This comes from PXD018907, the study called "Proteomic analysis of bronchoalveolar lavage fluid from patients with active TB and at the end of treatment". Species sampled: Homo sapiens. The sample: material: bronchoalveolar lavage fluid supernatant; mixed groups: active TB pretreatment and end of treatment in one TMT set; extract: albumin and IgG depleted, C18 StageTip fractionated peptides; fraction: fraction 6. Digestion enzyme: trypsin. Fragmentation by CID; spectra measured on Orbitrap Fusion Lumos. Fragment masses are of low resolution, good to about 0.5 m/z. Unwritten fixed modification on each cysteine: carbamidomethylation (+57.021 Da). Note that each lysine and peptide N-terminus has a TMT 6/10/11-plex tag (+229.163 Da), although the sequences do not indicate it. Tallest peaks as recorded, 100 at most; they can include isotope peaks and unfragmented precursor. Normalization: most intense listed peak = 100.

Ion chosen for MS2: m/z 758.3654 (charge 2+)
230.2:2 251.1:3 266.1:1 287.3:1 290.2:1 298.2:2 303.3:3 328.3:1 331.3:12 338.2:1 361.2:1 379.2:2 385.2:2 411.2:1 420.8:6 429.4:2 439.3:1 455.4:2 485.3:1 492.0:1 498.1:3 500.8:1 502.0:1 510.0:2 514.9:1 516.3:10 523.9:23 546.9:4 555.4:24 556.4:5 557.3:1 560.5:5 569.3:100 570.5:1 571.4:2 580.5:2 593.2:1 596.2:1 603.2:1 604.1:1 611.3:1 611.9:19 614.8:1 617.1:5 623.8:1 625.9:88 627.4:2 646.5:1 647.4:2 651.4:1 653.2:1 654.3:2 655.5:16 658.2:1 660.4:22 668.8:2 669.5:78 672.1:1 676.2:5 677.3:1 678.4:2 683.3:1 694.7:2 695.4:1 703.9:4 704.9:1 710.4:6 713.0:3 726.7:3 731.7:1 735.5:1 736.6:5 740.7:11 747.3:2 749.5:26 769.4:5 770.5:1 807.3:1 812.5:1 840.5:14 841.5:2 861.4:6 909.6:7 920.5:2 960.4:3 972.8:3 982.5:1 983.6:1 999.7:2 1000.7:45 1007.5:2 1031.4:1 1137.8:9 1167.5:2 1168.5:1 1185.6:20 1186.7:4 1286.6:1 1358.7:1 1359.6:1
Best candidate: TPGAVNACHLSC (99%)
Modifications: only the fixed ones | Molecular formula: C59[13C]4H103N18[15N]O20S2 | Precursor error: -0.7 ppm | Intensity explained: 69% | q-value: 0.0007 | Protein match: Lysozyme C (LYZ, P61626) | Precursor neutral mass: 1514.716 Da | Peptide ends: one end was not made by the enzyme
Identified fragments:
a1	303.3
b1	331.3
y4	516.3
b9^2	569.3
b10^2	625.9
b5	655.5
b11-18^2	660.4
b11^2	669.5
y5	676.2
y5+i	677.3
y6	747.3
precursor-18^2	749.5
b6	769.4
b6+i	770.5
b7	840.5
b7+i	841.5
y7	861.4
y8	960.4
b8	1000.7
b9	1137.8
y11	1185.6
y11+i	1186.7